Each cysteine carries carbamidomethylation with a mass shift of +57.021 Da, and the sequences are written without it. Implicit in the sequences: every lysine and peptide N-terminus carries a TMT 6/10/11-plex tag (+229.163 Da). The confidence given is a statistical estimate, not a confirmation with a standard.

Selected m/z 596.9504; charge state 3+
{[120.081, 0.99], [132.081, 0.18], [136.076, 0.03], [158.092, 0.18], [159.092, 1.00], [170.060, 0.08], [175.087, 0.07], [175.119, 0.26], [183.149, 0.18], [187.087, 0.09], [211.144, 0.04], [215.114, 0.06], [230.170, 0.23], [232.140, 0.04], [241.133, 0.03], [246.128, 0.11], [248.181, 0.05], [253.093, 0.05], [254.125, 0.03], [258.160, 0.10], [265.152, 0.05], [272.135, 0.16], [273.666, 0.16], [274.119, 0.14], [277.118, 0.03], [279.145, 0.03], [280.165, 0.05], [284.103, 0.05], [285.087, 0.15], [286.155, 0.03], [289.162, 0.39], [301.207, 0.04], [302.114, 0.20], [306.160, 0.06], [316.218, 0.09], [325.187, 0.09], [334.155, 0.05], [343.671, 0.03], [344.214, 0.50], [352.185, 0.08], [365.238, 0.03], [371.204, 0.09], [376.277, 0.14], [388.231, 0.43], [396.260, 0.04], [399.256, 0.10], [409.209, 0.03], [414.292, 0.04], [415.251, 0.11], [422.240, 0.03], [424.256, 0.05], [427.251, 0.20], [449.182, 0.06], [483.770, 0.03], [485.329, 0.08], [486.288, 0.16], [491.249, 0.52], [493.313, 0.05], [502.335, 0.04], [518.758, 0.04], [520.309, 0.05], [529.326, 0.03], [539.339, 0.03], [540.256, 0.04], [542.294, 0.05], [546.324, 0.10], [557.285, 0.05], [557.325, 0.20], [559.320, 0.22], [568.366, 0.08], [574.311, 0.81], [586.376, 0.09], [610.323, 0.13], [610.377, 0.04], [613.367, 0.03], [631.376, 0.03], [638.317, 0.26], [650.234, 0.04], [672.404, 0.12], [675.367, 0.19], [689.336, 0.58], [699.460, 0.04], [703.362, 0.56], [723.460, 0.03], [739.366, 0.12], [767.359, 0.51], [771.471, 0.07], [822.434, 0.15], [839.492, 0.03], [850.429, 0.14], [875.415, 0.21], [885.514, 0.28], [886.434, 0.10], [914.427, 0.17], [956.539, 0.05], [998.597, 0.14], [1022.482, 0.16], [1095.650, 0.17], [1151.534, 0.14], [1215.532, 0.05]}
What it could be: {"NM(+15.99)FEFWDWVGGR": "high"}
Molecular formula: C81[13C]4H114N19[15N]O21S | Error: +0.1 ppm | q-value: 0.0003 | Protein match: Glucose-6-phosphate isomerase (Gpi, Q6P6V0) | Species: Rattus norvegicus | Residues the ladder does not order: none
Ion assignments: 175.119 (y1) | 232.140 (y2) | 289.162 (y3) | 388.231 (y4) | 574.311 (y5) | 689.336 (y6) | 875.415 (y7) | 1022.482 (y8) | 1151.534 (y9) | 344.214 (b1) | 491.249 (b2) | 638.317 (b3) | 767.359 (b4) | 914.427 (b5) | 1215.532 (b7) | 158.092 (y1-NH3) | 215.114 (y2-NH3) | 272.135 (y3-NH3) | 371.204 (y4-NH3) | 557.285 (y5-NH3) | 279.145 (y5-NH3++) | 427.251 (b2-CH4SO) | 703.362 (b4-CH4SO) | 850.429 (b5-CH4SO) | 316.218 (a1) | 610.323 (a3) | 739.366 (a4) | 886.434 (a5) | 258.160 (int. WV-CO) | 274.119 (int. WD-CO) | 277.118 (int. FE) | 286.155 (int. WV) | 302.114 (int. WD) | 306.160 (int. FW-CO) | 334.155 (int. FW) | 449.182 (int. FWD) | 120.081 (imm. F) | 159.092 (imm. W) | 230.170 (whole tag)

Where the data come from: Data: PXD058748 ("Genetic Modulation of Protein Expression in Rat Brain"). The sample originates from Rattus norvegicus. Recorded for this sample: material: whole brain. Proteins were cut into peptides with trypsin. Fragmentation: HCD; instrument: Orbitrap Fusion.